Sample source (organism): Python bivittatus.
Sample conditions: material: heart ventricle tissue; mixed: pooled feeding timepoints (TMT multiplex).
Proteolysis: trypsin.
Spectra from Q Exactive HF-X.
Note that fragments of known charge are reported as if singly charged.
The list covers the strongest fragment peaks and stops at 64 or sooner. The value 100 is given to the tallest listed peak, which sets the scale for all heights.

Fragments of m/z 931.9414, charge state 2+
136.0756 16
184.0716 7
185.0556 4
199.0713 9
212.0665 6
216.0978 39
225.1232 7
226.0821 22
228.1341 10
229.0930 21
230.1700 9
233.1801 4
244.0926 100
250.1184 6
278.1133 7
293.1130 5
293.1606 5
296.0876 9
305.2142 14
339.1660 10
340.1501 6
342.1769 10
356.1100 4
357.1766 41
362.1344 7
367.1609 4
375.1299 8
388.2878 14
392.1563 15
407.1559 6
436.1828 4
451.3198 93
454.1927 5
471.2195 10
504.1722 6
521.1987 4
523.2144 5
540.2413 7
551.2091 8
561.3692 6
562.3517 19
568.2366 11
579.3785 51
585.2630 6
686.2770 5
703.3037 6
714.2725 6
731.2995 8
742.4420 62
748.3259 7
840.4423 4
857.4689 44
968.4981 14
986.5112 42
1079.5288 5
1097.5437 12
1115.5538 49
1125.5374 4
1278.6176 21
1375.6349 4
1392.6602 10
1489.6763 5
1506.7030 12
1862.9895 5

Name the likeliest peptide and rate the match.
NEINNYEEDYQK[TMTpro] [99%]

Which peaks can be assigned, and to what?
[(136.0756, "imm Y"), (216.0978, "a2"), (226.0821, "b2-H2O"), (228.1341, "int IN"), (229.0930, "int NN"), (244.0926, "b2"), (250.1184, "int NY-CO"), (278.1133, "int NY"), (293.1130, "int YE"), (305.2142, "whole tag"), (339.1660, "b3-H2O"), (340.1501, "b3-NH3"), (342.1769, "int INN"), (357.1766, "b3"), (392.1563, "int NNY"), (407.1559, "int NYE"), (451.3198, "y1"), (454.1927, "b4-NH3"), (471.2195, "b4"), (521.1987, "int NNYE"), (561.3692, "y2-H2O"), (562.3517, "y2-NH3"), (568.2366, "b5-NH3"), (579.3785, "y2"), (585.2630, "b5"), (731.2995, "b6-NH3"), (742.4420, "y3"), (748.3259, "b6"), (840.4423, "y4-NH3"), (857.4689, "y4"), (968.4981, "y5-H2O"), (986.5112, "y5"), (1097.5437, "y6-H2O"), (1115.5538, "y6"), (1278.6176, "y7"), (1375.6349, "y8-NH3"), (1392.6602, "y8"), (1489.6763, "y9-NH3"), (1506.7030, "y9")]

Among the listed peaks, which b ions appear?
b2, b3, b4, b5 and b6.

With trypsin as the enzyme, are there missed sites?
Zero missed sites.